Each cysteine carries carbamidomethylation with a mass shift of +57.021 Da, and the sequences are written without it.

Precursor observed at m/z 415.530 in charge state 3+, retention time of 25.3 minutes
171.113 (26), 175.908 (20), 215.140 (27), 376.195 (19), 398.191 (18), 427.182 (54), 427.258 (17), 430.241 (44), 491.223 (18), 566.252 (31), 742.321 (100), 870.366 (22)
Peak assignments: y_3 +NSR at 376.195, y_4 +D at 491.223, y_7 +GGH at 742.321, y_11++ at 566.252, b_2 +LG at 171.113, y_8-NH3++ at 427.182
Proposed peptides:
- LGGFQGGHDNSR (high, 99%)
Modifications: none; Formula: C51H77N19O18; Theoretical neutral mass: 1243.5694 Da; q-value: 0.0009; Protein: LsmAD domain-containing protein (BV898_14489, A0A9X6RJJ3); Position in protein: 658-669; Taxon: Hypsibius exemplaris; Order taken from the database: G3-Q5, G6-H8, N10-R12

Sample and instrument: The study covers Ramazzottius varieornatus and Hypsibius exemplaris. Two tardigrade species with different desiccation tolerance were compared by proteomics of their isolated storage cells, aiming to identify protein differences that could explain the tolerance disparity. Storage cells were isolated from starved adult animals of each species. Recorded for this sample: material: storage cells; treatment: starved 48 h. Digested with trypsin. For these measurements the instrument was Orbitrap Exploris 480 and fragmentation was done by HCD.